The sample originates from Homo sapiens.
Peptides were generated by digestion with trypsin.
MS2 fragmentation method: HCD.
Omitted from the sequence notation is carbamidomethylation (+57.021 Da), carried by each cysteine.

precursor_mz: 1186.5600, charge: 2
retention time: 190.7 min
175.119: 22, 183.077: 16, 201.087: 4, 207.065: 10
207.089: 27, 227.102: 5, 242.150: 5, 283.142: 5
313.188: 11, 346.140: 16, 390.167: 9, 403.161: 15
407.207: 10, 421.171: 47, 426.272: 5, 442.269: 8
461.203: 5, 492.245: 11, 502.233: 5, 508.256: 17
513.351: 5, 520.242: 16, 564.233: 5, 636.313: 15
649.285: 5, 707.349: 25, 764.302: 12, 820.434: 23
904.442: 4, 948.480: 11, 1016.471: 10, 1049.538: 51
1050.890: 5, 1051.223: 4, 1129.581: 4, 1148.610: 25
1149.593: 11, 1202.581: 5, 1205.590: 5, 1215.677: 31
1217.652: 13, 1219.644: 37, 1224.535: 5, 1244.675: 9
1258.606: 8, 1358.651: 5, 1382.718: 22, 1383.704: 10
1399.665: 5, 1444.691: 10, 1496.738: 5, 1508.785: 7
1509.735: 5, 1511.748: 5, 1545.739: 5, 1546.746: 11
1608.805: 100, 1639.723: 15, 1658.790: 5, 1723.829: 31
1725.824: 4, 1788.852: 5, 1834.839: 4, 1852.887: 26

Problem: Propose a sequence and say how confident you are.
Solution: (ac)-ASYGVEDPEYAVTQLAQTTMR
Confidence in the match: 0.99

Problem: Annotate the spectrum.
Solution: y1 = 175.119 | y3 = 407.207 | y4 = 508.256 | y5 = 636.313 | y6 = 707.349 | y7 = 820.434 | y9 = 1049.538 | y10 = 1148.610 | y11 = 1219.644 | y12 = 1382.718 | y13 = 1511.748 | y14 = 1608.805 | y15 = 1723.829 | y16 = 1852.887 | b2 = 201.087 | b4 = 421.171 | b5 = 520.242 | b6 = 649.285 | b7 = 764.302 | b2-H2O = 183.077 | b3-H2O = 346.140 | b4-H2O = 403.161 | b5-H2O = 502.233 | a5 = 492.245 | PE internal = 227.102 | QL internal = 242.150 | QLA internal = 313.188 | PEY internal = 390.167 | VTQL internal = 442.269 | PEYA internal = 461.203

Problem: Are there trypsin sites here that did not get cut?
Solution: No, none.

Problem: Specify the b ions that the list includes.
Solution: b2, b4, b5, b6 and b7.